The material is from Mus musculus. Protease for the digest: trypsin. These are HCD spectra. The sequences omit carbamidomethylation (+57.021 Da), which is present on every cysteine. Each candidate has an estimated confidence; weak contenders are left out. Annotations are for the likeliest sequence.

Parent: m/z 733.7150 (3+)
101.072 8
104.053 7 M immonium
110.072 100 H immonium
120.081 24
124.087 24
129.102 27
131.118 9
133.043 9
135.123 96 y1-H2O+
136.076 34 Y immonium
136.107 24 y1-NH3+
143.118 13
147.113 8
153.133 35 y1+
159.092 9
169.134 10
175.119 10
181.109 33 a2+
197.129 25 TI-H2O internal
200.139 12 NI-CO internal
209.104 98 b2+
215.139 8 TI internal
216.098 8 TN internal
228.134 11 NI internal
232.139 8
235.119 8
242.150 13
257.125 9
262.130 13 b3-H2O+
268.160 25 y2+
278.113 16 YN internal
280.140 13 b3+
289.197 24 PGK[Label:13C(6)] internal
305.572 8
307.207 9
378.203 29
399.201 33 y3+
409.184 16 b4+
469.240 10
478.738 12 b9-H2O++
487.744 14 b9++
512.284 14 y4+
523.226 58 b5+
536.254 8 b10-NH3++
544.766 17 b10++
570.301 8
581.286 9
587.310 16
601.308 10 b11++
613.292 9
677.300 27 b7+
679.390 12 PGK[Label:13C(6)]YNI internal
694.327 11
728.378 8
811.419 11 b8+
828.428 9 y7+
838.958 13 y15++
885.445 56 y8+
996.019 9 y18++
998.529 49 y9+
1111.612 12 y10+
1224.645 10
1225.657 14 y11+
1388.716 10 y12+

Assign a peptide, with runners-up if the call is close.
HAAENPGK[Label:13C(6)]YNILGTNTIMDK[Label:13C(6)] - 0.99

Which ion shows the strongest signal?
m/z 110.072 is labelled H immonium, which refers to the immonium ion of histidine.

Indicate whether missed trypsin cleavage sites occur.
No missed cleavages.

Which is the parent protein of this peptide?
Heterogeneous nuclear ribonucleoprotein U (Hnrnpu, Q8VEK3), residues 493 to 512.